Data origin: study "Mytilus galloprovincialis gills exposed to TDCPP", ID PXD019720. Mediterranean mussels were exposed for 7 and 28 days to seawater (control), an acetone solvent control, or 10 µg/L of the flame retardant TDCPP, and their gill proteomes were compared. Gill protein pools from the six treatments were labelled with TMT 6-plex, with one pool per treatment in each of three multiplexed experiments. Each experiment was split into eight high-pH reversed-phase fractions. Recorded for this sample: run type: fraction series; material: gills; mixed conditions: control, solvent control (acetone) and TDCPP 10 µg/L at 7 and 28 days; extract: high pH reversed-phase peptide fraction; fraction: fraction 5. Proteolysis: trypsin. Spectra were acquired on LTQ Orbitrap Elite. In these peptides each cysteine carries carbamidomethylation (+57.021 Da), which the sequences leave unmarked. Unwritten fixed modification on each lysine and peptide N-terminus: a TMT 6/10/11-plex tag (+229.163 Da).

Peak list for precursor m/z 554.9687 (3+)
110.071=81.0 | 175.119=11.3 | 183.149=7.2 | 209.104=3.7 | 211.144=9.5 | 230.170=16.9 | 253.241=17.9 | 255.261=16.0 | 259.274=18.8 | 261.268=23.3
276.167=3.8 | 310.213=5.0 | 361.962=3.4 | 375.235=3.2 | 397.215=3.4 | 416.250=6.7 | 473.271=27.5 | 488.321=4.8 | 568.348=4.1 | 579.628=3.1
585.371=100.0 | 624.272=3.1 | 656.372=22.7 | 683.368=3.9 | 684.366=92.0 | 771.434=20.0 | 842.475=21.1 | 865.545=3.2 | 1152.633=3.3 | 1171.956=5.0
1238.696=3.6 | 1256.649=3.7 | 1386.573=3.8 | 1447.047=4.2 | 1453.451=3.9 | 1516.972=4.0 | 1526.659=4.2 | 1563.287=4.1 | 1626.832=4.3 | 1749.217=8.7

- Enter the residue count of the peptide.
  Residues: 13.

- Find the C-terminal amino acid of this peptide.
  Arginine (R).

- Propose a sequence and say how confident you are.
  WGPNHAADPIVTR
Match probability: 99%
Close rivals: -

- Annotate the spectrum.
  175.119 (y1 +R), 276.167 (y2 +T), 375.235 (y3 +V), 488.321 (y4 +I), 585.371 (y5 +P), 771.434 (y7 +AD), 842.475 (y8 +A), 416.250 (b1 +W), 473.271 (b2 +G), 684.366 (b4 +PN), 568.348 (y5-NH3), 683.368 (y6-NH3), 656.372 (a4), 183.149 (internal PI-CO), 209.104 (internal HA), 211.144 (internal PI), 310.213 (internal PIV), 110.071 (immonium H), 230.170 (cleaved tag)

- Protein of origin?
  ADP-ribose pyrophosphatase (MGAL_10B033370, A0A8B6BNP6), residues 170 to 182.

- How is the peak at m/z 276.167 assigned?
  The peak at m/z 276.167 is y2: the last 2 residues (TR), charge 1+.

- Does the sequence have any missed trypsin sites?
  Zero.

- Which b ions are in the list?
  b1, b2 and b4.